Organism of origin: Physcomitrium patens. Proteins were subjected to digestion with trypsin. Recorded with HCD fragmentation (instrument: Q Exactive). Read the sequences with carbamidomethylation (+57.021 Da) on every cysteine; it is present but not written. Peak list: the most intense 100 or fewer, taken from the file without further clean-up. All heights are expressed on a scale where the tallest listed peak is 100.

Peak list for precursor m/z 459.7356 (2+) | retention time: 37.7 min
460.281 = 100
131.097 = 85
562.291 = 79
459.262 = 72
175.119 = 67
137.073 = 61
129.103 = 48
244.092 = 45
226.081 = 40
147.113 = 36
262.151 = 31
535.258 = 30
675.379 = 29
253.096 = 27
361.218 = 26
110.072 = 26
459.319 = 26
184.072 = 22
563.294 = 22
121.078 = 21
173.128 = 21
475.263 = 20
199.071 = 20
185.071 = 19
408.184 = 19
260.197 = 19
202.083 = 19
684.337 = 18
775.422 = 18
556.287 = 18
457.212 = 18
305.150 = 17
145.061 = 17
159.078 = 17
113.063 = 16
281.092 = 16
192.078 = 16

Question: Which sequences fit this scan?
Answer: ENISNVSR
Conf.: 0.99
Other possibilities: -

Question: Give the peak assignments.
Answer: y1 = 175.12 | b2-H2O = 226.08 | b2 = 244.09 | y2 = 262.15 | y3 = 361.22 | y4 = 475.26 | y5 = 562.29 | y5 isotope = 563.29 | y6 = 675.38

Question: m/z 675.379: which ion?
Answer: Ion y6 is the peak at m/z 675.379: the last 6 residues (ISNVSR), charge 1+.

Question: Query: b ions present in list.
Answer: b2.

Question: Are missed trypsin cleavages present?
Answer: No site was missed.

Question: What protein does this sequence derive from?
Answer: Eukaryotic translation initiation factor 3 subunit M (LOC112291821, A0A2K1JI98), residues 393 to 400.